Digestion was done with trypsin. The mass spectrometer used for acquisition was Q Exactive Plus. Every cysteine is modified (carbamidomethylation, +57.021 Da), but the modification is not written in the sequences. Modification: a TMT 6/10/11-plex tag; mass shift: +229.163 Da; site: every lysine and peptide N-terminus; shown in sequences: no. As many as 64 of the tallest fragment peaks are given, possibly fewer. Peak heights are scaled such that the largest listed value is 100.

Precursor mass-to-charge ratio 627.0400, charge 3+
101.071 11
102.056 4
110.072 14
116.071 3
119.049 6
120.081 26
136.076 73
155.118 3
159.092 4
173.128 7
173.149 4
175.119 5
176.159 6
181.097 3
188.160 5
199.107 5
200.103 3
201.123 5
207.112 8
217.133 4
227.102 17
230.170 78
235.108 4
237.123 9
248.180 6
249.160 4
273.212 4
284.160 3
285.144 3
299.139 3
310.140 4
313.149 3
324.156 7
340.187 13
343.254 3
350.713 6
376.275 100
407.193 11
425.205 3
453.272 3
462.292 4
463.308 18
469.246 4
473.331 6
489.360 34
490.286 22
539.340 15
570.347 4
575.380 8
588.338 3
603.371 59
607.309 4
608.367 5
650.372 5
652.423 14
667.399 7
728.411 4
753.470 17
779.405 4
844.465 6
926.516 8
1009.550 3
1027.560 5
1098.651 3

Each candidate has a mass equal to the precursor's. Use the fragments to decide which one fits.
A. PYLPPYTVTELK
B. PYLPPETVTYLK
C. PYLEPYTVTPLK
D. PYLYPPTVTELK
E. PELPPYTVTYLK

B. b and y ions matched to peaks: 4 for A, 8 for B, 4 for C, 4 for D and 6 for E.

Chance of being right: 99%
Interpreted peaks: 376.275 is y1, 489.360 is y2, 652.423 is y3, 753.470 is y4, 490.286 is b2, 603.371 is b3, 926.516 is b6, 1027.560 is b7, 1009.550 is b7-H2O, 462.292 is a2, 575.380 is a3, 173.128 is int. TV-CO, 199.107 is int. PE-CO, 201.123 is int. TV, 227.102 is int. PE, 324.156 is int. PPE, 425.205 is int. PPET, 102.056 is E immonium, 136.076 is Y immonium, 230.170 is whole tag